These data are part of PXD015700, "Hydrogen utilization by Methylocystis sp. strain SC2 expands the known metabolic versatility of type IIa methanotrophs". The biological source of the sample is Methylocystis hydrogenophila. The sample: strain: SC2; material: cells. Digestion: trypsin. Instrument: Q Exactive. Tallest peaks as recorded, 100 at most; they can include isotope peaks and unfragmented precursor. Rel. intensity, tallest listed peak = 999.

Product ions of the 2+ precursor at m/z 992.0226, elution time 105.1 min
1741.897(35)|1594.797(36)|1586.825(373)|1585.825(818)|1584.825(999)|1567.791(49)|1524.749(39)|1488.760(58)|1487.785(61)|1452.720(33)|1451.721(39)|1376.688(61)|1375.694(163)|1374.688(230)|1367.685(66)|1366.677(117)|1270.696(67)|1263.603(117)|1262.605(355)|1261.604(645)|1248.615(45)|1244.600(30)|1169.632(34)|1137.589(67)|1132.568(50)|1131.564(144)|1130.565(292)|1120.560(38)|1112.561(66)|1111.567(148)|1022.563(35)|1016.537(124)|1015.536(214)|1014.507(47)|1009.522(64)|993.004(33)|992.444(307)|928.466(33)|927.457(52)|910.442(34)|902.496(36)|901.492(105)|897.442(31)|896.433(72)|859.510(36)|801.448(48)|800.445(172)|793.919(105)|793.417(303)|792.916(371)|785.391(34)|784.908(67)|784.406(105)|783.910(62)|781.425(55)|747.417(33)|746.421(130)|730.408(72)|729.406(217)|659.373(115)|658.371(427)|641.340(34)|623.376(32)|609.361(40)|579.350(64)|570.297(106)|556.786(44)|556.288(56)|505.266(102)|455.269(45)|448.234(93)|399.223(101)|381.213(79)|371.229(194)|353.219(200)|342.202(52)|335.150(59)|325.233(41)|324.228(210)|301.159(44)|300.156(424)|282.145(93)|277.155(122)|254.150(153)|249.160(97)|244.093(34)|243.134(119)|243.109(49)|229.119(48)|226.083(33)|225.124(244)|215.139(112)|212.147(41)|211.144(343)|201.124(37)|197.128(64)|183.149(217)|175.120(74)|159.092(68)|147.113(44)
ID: ELGVPLIMDNTAAPILC(+57.02)R
Conf.: 99%
Mods: carbamidomethylation on C17; Monoisotopic mass: 1982.0329 Da; Precursor mass error: -1.1 ppm; Share of listed intensity explained: 78%; Backbone bonds with an ion: 15 of 17; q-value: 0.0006; Protein match: Bifunctional O-acetylhomoserine aminocarboxypropyltransferase/cysteine synthase (EHO51_02780, A0A3G8MCE2); Location: 176-193; Measured neutral mass: 1982.031 Da; Stretches of unproven order: E1-L2, P14-I15
Ions assigned:
- y1, 175.12
- y2, 335.15
- y3, 448.23
- y5, 658.37
- y6, 729.41
- y7, 800.45
- y8, 901.49
- y9, 1015.54
- y10, 1130.57
- y11, 1261.60
- y12, 1374.69
- y13, 1487.79
- y14, 1584.83
- y14++, 792.92
- b2, 243.13
- b3, 300.16
- b4, 399.22
- b6, 609.36
- y5-NH3, 641.34
- y14-NH3, 1567.79
- y14-H2O++, 783.91
- y14-NH3++, 784.41
- b2-H2O, 225.12
- b3-H2O, 282.15
- b4-H2O, 381.21
- a2, 215.14
- a4, 371.23
- int(PL-CO), 183.15
- int(VP), 197.13
- int(PL), 211.14
- int(GVP), 254.15
- int(PLI), 324.23
- int(AAPI), 353.22
- int(PLIM), 455.27
- int(PLIMD), 570.30
- int(PL) isotope, 212.15
- b3 isotope, 301.16
- int(PLI) isotope, 325.23
- y5 isotope, 659.37
- y6 isotope, 730.41
- y14-NH3++ isotope, 784.91
- y14++ isotope, 793.42
- y14++ 2nd isotope, 793.92
- y7 isotope, 801.45
- y8 isotope, 902.50
- y9 isotope, 1016.54
- y10 isotope, 1131.56
- y10 2nd isotope, 1132.57
- y11 isotope, 1262.61
- y11 2nd isotope, 1263.60
- y12 isotope, 1375.69
- y12 2nd isotope, 1376.69
- y14 isotope, 1585.83
- y14 2nd isotope, 1586.83